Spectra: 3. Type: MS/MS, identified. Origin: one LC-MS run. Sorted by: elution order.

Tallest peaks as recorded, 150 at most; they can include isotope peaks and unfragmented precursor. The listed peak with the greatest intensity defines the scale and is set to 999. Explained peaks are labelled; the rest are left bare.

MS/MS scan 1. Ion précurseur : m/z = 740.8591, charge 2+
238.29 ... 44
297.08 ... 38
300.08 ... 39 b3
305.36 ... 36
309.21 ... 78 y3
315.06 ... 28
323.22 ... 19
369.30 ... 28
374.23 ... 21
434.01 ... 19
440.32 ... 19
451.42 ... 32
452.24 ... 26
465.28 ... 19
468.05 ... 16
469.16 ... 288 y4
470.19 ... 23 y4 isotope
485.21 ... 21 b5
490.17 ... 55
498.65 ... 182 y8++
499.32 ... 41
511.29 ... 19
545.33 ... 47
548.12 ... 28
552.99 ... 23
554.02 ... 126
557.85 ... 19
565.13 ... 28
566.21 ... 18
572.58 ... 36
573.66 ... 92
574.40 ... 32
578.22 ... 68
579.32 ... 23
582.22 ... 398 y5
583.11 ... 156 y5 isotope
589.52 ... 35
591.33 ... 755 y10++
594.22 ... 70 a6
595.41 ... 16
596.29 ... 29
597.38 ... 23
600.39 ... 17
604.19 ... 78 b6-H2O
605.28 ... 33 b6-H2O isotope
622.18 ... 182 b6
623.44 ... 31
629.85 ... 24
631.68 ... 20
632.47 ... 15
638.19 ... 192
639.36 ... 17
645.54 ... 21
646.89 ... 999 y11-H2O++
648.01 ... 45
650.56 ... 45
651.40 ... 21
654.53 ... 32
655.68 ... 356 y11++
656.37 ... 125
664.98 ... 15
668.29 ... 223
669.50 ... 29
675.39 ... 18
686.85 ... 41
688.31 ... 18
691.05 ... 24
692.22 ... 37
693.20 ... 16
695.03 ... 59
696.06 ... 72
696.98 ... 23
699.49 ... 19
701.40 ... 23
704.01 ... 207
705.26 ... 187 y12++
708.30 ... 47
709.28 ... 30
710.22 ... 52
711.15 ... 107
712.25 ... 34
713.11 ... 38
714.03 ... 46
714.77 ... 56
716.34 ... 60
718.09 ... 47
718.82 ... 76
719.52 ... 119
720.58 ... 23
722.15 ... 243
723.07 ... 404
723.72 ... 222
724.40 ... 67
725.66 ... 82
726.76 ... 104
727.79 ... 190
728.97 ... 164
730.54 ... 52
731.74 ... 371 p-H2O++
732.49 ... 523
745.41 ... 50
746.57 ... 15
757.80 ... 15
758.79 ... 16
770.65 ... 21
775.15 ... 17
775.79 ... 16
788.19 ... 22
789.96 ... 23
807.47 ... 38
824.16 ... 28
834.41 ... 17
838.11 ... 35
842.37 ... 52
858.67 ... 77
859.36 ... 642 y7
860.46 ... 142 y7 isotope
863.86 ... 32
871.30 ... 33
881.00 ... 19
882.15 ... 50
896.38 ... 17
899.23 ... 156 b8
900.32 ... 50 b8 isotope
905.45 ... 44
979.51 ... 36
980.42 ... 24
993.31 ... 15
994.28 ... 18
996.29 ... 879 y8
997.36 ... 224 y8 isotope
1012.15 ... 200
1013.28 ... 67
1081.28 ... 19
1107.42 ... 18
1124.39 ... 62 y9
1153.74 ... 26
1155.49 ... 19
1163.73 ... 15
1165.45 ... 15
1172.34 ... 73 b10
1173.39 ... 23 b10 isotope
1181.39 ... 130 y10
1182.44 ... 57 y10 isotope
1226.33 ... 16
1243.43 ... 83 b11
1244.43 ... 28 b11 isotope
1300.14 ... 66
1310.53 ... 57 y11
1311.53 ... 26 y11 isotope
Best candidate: AVEGQHNYLC[Carbamidomethyl]AGR[Label:13C(6)] - 0.99
Bond coverage: 10 of 12

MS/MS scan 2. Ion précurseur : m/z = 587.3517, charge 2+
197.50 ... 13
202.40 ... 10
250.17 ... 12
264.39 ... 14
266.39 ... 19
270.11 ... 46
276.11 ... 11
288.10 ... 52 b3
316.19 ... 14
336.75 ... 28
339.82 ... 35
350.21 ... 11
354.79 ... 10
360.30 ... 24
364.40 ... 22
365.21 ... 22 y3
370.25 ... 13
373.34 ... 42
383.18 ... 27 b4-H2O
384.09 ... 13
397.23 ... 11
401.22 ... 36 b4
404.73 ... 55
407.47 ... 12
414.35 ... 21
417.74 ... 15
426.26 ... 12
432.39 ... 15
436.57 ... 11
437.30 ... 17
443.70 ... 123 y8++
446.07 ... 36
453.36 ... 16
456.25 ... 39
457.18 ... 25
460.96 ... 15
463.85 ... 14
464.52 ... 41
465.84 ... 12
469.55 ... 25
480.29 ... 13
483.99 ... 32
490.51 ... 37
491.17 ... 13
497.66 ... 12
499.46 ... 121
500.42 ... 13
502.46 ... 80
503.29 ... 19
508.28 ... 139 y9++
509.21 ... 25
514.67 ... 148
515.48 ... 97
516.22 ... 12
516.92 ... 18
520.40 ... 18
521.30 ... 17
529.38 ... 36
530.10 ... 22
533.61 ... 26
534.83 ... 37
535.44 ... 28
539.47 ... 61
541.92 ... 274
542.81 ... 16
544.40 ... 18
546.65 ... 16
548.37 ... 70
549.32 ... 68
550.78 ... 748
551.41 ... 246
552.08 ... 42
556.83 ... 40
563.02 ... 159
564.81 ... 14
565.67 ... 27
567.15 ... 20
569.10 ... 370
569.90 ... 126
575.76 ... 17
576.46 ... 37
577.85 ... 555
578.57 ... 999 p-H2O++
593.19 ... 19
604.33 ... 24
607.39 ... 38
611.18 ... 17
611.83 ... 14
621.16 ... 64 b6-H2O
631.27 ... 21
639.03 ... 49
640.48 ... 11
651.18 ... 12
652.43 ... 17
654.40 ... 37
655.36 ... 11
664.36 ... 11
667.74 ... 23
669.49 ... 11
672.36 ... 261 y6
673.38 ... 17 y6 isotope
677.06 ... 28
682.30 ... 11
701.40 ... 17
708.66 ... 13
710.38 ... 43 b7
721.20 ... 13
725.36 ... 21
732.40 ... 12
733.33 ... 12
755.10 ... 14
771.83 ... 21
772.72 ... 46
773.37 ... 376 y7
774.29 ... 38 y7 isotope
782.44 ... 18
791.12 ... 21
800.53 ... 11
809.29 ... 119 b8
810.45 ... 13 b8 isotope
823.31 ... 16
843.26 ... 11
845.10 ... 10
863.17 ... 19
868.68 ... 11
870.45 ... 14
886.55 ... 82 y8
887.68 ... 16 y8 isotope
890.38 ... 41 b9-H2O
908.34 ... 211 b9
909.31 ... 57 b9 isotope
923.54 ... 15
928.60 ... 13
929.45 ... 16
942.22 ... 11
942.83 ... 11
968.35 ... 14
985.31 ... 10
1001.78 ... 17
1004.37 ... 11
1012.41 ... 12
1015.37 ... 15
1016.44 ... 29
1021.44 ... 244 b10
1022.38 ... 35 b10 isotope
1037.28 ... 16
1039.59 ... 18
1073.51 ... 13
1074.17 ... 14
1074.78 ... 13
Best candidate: GTEITHAVVIK[Label:13C(6)] - 0.99
Bond coverage: 8 of 10

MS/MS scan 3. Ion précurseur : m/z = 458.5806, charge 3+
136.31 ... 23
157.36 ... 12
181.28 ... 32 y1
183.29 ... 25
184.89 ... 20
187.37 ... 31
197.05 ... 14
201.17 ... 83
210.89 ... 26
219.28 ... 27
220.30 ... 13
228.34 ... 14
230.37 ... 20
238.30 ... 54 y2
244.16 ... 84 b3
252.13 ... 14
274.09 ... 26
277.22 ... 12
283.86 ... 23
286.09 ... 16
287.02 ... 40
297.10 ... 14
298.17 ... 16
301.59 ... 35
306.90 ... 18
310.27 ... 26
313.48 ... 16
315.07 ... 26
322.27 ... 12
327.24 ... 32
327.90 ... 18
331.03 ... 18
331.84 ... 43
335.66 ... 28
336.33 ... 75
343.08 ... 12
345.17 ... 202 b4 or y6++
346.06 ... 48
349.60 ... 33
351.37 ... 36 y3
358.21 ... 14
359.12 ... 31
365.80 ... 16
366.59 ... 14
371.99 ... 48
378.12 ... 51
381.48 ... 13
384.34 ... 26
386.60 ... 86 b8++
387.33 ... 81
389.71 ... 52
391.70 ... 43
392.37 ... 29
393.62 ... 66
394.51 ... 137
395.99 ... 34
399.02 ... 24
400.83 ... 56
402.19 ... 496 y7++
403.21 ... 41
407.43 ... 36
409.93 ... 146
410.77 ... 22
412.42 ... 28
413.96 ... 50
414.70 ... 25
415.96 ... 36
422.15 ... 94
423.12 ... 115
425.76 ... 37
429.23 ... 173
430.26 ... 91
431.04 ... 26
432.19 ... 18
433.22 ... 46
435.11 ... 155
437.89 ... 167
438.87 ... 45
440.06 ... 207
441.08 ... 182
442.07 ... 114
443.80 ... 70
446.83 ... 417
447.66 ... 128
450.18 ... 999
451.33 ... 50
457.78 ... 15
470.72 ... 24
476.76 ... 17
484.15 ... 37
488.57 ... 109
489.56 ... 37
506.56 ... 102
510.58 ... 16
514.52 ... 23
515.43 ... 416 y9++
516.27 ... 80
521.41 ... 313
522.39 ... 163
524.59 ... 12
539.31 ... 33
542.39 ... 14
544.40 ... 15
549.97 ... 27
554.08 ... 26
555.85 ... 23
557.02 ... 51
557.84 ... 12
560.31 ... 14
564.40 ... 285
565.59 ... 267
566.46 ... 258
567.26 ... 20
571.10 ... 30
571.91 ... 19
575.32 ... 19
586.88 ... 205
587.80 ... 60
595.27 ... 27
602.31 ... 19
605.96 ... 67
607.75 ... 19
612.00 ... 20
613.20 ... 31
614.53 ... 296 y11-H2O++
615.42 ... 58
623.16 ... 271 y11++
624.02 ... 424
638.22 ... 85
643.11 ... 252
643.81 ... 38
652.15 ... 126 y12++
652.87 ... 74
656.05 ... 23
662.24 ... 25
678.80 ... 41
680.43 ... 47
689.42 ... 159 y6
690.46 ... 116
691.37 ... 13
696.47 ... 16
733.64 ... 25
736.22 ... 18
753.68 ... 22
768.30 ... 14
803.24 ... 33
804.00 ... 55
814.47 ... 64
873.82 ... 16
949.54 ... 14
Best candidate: AGDTILNSNHIGR[Label:13C(6)] - 0.99
Bond coverage: 10 of 12

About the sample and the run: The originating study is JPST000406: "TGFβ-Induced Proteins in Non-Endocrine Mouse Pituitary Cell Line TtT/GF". Sample organism: Mus musculus. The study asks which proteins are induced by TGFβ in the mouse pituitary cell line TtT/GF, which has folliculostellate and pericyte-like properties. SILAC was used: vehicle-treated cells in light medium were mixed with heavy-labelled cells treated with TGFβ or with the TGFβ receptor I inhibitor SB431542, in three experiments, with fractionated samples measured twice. Protease for the digest: trypsin. Instrument | LTQ Orbitrap. Fragments were measured at unit resolution, so match them within 0.5 m/z.